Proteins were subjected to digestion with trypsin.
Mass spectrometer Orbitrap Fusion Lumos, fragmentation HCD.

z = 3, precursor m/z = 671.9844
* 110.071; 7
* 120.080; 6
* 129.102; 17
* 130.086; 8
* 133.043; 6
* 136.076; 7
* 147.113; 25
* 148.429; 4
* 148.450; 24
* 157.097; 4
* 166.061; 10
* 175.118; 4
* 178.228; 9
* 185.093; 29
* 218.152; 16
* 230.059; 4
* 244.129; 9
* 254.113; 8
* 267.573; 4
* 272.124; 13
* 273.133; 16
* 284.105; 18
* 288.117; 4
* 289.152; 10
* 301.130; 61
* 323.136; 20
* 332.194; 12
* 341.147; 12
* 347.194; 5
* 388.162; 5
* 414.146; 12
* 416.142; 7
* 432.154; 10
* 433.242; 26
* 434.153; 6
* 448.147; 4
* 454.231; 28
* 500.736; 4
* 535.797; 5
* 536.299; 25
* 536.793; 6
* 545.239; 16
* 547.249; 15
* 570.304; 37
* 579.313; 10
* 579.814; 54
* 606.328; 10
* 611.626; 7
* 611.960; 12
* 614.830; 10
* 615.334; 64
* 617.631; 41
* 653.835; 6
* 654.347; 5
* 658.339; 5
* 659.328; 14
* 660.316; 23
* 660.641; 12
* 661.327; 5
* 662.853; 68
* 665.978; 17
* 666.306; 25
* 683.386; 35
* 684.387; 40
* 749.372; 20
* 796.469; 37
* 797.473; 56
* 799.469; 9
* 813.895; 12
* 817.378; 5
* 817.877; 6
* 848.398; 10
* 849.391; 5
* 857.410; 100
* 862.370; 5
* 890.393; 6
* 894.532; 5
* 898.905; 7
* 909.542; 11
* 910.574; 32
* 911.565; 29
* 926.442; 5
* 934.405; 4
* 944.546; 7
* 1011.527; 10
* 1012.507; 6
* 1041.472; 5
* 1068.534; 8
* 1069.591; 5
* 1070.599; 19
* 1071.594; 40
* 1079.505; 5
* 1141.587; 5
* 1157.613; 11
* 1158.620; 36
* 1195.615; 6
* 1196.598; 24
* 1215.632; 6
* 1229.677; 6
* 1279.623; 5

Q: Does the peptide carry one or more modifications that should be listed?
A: None to report.

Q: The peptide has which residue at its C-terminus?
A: K, lysine.

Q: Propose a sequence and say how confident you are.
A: YHSEAFSINFRDAEEAK (very strong)

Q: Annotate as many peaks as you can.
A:
857.410  y15 2+
301.130  b2
617.631  y16 3+
666.306  precursor-NH3 3+
147.113  y1
323.136  y6-NH3 2+
749.372  y13 2+
665.978  precursor-H2O 3+
129.102  y1-H2O
218.152  y2
273.133  a2
813.895  y14 2+
848.398  y15-H2O 2+
130.086  y1-NH3
110.071  Imm-H
136.076  Imm-Y
898.905  b15 2+
890.393  b15-NH3 2+
120.080  Imm-F
1279.623  y11
388.162  b3
1079.505  y9
347.194  y3
288.117  internal-SEA